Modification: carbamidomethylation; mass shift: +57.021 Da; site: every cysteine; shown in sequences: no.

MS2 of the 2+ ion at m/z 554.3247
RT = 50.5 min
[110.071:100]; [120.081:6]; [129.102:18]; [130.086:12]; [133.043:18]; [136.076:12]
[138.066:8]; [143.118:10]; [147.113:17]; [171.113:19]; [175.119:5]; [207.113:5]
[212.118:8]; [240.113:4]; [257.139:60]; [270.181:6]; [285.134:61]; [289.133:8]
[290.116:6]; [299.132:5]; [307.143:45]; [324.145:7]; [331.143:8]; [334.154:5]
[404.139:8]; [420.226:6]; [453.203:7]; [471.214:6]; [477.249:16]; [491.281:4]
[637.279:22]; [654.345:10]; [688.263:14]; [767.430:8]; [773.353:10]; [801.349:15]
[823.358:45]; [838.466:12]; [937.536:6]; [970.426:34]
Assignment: VAVALYTTAAK (near certain, 99%)
Formula: C51H86N12O15 | Bonds covered: 6 of 10 | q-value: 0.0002 | Measured neutral mass: 1106.635 Da
Assignments:
[110.071:100] (?); [120.081:6] (?); [129.102:18] (y1-H2O); [130.086:12] (y1-NH3); [133.043:18] (?); [136.076:12] (immonium Y)
[138.066:8] (?); [143.118:10] (a2); [147.113:17] (y1); [171.113:19] (b2); [175.119:5] (?); [207.113:5] (?)
[212.118:8] (?); [240.113:4] (?); [257.139:60] (?); [270.181:6] (b3); [285.134:61] (?); [289.133:8] (?)
[290.116:6] (?); [299.132:5] (?); [307.143:45] (?); [324.145:7] (?); [331.143:8] (?); [334.154:5] (?)
[404.139:8] (?); [420.226:6] (?); [453.203:7] (?); [471.214:6] (?); [477.249:16] (?); [491.281:4] (y5)
[637.279:22] (?); [654.345:10] (y6); [688.263:14] (?); [767.430:8] (y7); [773.353:10] (?); [801.349:15] (?)
[823.358:45] (?); [838.466:12] (y8); [937.536:6] (y9); [970.426:34] (?)
Probably mixed in: HFWCGLCK/2 at m/z 554.25, with b2 285.134; y2 307.143; y3 420.226; b3 471.214; y4 477.249; y5 637.279; b5 688.263; b6 801.349; y6 823.358; y7 970.426

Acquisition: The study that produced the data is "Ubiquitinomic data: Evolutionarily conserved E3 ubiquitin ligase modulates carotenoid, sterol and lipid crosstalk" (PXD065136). The sample was prepared from Phaffia rhodozyma. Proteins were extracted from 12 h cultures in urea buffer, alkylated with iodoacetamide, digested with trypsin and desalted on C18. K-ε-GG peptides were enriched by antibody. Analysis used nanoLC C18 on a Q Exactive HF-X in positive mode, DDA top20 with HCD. Sample conditions: strain: CBS 6938; material: cells; time: 12 h culture; extract: K-ε-GG ubiquitin remnant peptide enrichment. Proteins were proteolysed with trypsin. Instrument: Q Exactive HF-X, HCD.